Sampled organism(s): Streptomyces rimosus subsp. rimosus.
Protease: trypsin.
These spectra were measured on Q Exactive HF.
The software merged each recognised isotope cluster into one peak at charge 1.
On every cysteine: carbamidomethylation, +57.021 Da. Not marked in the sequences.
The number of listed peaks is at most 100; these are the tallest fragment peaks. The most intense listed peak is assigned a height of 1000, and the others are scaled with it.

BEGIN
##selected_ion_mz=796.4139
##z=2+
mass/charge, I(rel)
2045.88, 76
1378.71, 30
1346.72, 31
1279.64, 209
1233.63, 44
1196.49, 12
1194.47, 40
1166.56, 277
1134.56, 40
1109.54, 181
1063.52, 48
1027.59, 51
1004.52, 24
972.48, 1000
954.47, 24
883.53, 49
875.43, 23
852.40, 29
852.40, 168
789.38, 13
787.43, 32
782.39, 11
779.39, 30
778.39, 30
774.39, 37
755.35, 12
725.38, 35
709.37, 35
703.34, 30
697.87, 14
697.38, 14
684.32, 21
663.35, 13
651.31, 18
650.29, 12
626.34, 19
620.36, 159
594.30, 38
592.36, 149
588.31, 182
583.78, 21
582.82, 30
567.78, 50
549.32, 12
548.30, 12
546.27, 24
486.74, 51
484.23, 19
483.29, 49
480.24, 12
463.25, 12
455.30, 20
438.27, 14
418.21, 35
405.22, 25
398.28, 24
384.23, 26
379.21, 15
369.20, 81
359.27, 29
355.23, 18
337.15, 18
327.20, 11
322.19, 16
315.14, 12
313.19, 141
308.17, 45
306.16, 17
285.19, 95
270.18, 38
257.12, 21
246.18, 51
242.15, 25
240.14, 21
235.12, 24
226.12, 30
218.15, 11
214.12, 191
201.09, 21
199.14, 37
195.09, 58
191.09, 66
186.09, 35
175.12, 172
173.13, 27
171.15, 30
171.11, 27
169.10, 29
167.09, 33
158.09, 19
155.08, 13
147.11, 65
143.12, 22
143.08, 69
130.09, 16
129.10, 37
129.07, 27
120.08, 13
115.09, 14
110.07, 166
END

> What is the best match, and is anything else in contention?
AAAVLGHPTADAVGADR, near certain

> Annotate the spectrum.
972.48 y10 | 1166.56 y12 | 1279.64 y13 | 214.12 b3 | 588.31 y6 | 1109.54 y11 | 175.12 y1 | 110.07 Imm-H | 620.36 b7 | 592.36 a7 | 313.19 b4 | 285.19 a4 | 143.08 b2 | 195.09 int. GH | 486.74 y10++ | 483.29 b6 | 308.17 int. LGH | 270.18 int. VLG | 774.39 y8 | 725.38 y15++ | 418.21 y4 | 709.37 b16++ | 167.09 int. GH-CO | 1378.71 y14 | 703.34 y7 | 129.07 int. GA | 171.11 int. AV | 242.15 int. AAV | 405.22 int. LGHP | 954.47 y10-H2O | 546.27 y11-H2O++ | 235.12 int. HP | 1004.52 b11 | 875.43 y9 | 143.12 int. AV-CO | 583.78 y12++ | 455.30 a6 | 158.09 y1-NH3 | 355.23 int. AAVL | 115.09 a2

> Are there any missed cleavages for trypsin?
None present.

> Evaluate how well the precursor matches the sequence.
From the calculated m/z, 796.4130, an error of +1.1 ppm follows.